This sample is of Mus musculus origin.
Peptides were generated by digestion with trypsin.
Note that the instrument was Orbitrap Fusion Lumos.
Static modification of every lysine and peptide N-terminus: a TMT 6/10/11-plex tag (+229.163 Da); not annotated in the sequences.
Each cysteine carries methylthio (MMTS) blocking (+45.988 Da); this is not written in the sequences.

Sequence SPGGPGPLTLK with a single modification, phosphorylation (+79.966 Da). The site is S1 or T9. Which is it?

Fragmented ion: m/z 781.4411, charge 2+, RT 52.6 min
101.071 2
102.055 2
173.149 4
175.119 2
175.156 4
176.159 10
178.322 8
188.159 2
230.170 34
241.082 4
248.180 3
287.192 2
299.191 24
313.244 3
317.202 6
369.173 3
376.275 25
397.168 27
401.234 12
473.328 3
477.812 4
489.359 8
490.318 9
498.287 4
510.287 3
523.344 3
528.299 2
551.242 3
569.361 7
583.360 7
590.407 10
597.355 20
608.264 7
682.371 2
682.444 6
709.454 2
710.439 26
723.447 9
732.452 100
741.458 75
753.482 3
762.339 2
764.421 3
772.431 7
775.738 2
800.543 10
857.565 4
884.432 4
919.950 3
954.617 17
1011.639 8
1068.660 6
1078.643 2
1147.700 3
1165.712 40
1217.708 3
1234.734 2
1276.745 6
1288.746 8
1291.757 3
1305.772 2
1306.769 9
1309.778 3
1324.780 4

Site assignment: S1 (S[Phospho]PGGPGPLTLK). The site that agrees with b1 at 397.168, y7 at 954.617 and y10 at 1165.712 is S1 and not T9.

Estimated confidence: 99%
What each peak is: cleaved tag = 230.170 | a1 = 369.173 | y1 = 376.275 | b1 = 397.168 | y7(2+) = 477.812 | y2 = 489.359 | b4-98 = 510.287 | b3 = 551.242 | y10(2+) = 583.360 | y3 = 590.407 | b4 = 608.264 | p-98(2+) = 732.452 | b6 = 762.339 | p-18(2+) = 772.431 | y5 = 800.543 | y6 = 857.565 | y7 = 954.617 | y8 = 1011.639 | y9 = 1068.660 | y10-18 = 1147.700 | y10 = 1165.712